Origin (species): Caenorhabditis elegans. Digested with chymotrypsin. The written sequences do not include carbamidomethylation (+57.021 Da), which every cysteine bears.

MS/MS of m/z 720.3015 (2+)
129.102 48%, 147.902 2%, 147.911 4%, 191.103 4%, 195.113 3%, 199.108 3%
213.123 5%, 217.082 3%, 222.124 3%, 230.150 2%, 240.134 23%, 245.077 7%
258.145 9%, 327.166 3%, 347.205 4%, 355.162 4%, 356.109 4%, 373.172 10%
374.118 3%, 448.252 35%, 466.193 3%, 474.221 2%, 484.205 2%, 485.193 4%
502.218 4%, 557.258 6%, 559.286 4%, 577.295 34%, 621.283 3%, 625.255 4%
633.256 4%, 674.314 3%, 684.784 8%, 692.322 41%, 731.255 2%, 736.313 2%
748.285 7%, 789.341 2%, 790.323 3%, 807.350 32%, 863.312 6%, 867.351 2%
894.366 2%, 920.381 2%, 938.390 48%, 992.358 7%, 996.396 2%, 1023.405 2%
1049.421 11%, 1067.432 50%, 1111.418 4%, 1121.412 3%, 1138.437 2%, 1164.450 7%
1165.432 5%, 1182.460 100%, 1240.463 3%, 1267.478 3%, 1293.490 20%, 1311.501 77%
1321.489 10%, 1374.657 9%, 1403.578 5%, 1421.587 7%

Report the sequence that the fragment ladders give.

Charge 2+ and m/z 720.3015 put the neutral mass of the precursor at 1438.588 Da.

y series, read from the C-terminus, starting from water plus a proton (19.018):
y2 191.103: +172.085 = a gap that may be A + T (this step gives no order)
y3 347.205: +156.102 = R
y4 448.252: +101.047 = T
y5 577.295: +129.043 = E
y6 692.322: +115.027 = D
y7 807.350: +115.028 = D
y8 938.390: +131.040 = M
y9 1067.432: +129.042 = E
y10 1182.460: +115.028 = D
y11 1311.501: +129.041 = E
Gap between the last y ion and the whole peptide (MH+): 128.09 = K

b series (read from the N-terminus; start 1.007, a proton):
b2 258.145: +257.138 = a gap that may be E + K, or R + T (this step gives no order)
b3 373.172: +115.027 = D
b4 502.218: +129.046 = E
b5 633.256: +131.038 = M
b6 748.285: +115.029 = D
b7 863.312: +115.027 = D
b8 992.358: +129.046 = E

So far the sequence reads KEDEMDDETR[172.085 Da], with masses in place of the unread parts.

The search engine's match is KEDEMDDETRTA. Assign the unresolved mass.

- TA: calculated 172.085, observed 172.085
Peptide mass: 1438.588 Da (calculated).

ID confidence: 99%
Ion assignments:
191.103 y2
217.082 int. ED-CO
230.150 a2
240.134 b2-H2O
245.077 int. ED
258.145 b2
347.205 y3
355.162 b3-H2O
356.109 int. EDE-H2O
373.172 b3
374.118 int. EDE
448.252 y4
474.221 a4
484.205 b4-H2O
485.193 b4-NH3
502.218 b4
559.286 y5-H2O
577.295 y5
625.255 b10++
633.256 b5
674.314 y6-H2O
692.322 y6
731.255 b6-NH3
748.285 b6
789.341 y7-H2O
790.323 y7-NH3
807.350 y7
863.312 b7
920.381 y8-H2O
938.390 y8
992.358 b8
1049.421 y9-H2O
1067.432 y9
1164.450 y10-H2O
1165.432 y10-NH3
1182.460 y10
1293.490 y11-H2O
1311.501 y11